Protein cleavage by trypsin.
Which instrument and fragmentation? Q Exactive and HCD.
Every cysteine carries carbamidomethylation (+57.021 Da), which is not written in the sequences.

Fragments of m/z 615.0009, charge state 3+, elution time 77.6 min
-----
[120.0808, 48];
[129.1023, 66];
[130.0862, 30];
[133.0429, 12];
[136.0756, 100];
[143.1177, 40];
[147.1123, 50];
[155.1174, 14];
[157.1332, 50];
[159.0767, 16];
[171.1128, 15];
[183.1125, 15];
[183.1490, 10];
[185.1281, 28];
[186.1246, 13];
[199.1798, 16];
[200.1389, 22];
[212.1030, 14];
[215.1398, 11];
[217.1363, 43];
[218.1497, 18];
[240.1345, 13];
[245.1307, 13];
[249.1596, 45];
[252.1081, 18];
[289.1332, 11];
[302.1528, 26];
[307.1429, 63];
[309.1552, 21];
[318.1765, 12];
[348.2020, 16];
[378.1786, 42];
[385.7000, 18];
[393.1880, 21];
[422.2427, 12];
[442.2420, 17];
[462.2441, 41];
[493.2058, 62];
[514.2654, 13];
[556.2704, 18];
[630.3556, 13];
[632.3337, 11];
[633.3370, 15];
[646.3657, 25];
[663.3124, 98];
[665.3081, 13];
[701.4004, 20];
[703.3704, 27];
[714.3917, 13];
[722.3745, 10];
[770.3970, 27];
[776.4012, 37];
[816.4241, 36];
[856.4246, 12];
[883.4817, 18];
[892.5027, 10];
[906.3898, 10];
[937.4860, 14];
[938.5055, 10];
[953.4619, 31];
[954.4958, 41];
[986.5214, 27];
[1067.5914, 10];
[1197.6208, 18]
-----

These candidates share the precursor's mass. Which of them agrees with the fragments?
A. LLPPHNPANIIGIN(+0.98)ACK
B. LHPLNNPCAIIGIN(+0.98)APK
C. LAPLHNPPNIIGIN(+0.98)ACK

Answer: C

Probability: 99%
Fragment ions:
- 147.11: y1
- 307.14: y2
- 378.18: y3
- 493.21: y4
- 663.31: y6
- 776.40: y7
- 1197.62: y11
- 185.13: b2
- 646.37: b6
- 1067.59: b10
- 129.10: y1-H2O
- 130.09: y1-NH3
- 289.13: y2-H2O
- 937.49: b9-NH3
- 157.13: a2
- 309.16: int NPP
- 348.20: int PLH
- 462.24: int PLHN
- 133.04: immonium C(cam)